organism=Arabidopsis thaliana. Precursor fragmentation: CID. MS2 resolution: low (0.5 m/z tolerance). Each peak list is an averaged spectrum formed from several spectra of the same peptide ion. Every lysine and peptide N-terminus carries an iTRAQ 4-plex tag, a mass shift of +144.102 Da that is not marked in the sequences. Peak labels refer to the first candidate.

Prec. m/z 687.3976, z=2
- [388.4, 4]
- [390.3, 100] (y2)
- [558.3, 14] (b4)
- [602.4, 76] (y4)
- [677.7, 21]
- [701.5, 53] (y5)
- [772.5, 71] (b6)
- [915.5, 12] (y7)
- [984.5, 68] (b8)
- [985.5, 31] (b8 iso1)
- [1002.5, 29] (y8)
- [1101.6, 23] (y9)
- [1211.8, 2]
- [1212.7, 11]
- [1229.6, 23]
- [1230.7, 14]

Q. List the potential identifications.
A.
1. QVSVDVPDVK (confidence 99%)

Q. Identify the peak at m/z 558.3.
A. The identity of the m/z 558.3 peak is b4: the first 4 residues (QVSV), charge 1+.

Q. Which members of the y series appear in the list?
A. y2, y4, y5, y7, y8 and y9.

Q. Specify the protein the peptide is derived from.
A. ATP-dependent zinc metalloprotease FTSH 2, chloroplastic (FTSH2, O80860), residues 391 to 400; the same sequence is also encoded elsewhere (other genes: 1).